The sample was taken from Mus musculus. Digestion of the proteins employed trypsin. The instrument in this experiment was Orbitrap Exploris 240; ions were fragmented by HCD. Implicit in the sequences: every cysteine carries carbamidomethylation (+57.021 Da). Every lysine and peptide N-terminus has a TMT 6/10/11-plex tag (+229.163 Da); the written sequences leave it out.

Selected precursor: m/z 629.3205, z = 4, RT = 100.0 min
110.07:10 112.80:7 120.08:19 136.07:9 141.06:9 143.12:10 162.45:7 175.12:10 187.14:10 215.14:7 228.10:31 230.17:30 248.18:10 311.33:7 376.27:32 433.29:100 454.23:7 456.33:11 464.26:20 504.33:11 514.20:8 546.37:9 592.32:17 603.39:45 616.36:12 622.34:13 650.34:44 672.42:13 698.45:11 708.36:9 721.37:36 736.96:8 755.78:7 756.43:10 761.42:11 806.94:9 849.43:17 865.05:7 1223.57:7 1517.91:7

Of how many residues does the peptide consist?
19 residues.

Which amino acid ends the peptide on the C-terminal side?
K (lysine).

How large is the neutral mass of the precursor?
2513.253 Da, which is the difference m/z − 1.00728 multiplied by 4.

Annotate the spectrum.
376.27 y1+ +K | 433.29 y2+ +G | 546.37 y3+ +L | 603.39 y4+ +G | 464.26 b2+ +FS | 650.34 b3+ +W | 721.37 b4+ +A | 849.43 b5+ +Q | 1223.57 b9+ | 622.34 a3+ | 187.14 internal-TI-CO | 215.14 internal-TI | 120.08 immonium F | 230.17 intact tag

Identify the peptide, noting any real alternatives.
FSWAQGTDTILADEM[+15.9949]GLGK 0.99

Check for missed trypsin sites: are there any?
Zero missed sites.

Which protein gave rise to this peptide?
Chromodomain-helicase-DNA-binding protein 5 (Chd5, A2A8L1), residues 715 to 733; it is shared, with other genes numbering 2.